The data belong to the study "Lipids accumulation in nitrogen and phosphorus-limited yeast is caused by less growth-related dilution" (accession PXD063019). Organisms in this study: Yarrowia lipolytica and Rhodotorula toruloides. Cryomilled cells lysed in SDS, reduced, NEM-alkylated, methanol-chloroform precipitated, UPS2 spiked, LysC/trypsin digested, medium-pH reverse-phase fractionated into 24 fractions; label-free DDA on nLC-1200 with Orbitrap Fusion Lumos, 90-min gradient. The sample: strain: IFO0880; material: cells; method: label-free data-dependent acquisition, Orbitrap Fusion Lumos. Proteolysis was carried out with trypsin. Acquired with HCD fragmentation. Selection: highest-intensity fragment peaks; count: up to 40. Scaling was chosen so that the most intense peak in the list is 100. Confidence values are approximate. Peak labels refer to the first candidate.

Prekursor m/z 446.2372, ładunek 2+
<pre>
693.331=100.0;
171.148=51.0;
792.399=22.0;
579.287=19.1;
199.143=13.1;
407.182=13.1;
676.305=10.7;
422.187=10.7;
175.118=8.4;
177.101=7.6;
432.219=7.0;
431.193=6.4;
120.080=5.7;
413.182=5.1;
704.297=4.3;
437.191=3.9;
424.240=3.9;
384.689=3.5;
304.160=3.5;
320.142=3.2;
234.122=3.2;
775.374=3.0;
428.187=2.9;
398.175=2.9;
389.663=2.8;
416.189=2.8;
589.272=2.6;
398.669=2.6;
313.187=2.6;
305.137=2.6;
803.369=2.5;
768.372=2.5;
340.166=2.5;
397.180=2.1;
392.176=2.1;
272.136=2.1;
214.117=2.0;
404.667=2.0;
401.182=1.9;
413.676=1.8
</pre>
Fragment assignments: 175.118 (y1), 304.160 (y2), 432.219 (y3), 579.287 (y4), 693.331 (y5), 792.399 (y6), 199.143 (b2), 313.187 (b3), 676.305 (y5-NH3), 775.374 (y6-NH3), 171.148 (a2), 214.117 (int(VN)), 120.080 (imm(F))
Interpretation: VVNFQER
Assignment confidence: secure
PTMs: none
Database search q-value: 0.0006
Source protein: Vacuolar transporter chaperone complex subunit 4 (AAT19DRAFT_13009, A0A2T0ADB3)
Organism: Rhodotorula toruloides
Order not shown by the fragments: none